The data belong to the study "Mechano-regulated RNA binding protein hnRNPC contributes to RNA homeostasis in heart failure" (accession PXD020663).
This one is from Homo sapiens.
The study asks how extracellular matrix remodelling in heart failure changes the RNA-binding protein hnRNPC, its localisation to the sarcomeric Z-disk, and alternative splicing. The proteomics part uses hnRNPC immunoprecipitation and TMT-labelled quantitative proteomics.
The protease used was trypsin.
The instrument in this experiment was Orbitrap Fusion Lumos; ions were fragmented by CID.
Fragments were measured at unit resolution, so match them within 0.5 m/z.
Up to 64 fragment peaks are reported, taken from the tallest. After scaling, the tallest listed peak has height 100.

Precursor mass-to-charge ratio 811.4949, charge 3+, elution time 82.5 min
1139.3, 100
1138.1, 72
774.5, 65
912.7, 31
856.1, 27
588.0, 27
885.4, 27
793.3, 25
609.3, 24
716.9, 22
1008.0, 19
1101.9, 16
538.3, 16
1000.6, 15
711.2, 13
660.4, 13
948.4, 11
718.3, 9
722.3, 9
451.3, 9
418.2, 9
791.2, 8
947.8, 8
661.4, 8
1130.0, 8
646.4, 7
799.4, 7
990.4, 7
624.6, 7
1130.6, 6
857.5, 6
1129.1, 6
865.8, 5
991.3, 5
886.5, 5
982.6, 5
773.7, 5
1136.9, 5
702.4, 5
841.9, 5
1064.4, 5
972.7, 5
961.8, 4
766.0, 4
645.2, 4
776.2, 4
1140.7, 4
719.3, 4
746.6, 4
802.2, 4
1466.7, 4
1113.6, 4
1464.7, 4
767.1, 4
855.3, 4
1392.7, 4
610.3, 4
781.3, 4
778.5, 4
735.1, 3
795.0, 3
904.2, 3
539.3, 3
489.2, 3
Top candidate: [TMTpro]-IANVNK[TMTpro]ALDYIASK[TMTpro] (confident)
Modifications: a TMTpro tag on the N-terminus, a TMTpro tag on K6 and a TMTpro tag on K14 | Formula: C92[13C]21H189N21[15N]6O30 | Calculated monoisotopic mass: 2431.4620 Da | Error: +0.3 ppm | Matched intensity: 43% | Cleavages seen: 10 of 13
Annotated peaks:
b9^2+ 774.5
b11^2+ 912.7
b10^2+ 856.1
y5 885.4
y3 609.3
b8^2+ 716.9
y13^2+ 1008.0
y2 538.3
y6 1000.6
b7^2+ 660.4
b12^2+ 948.4
y4 722.3
y1 451.3
b1 418.2
b5-17 799.4
y5 13C 886.5
b4 702.4
y12^2+ 972.7
y7 1113.6
y3 13C 610.3
y2 13C 539.3
b2 489.2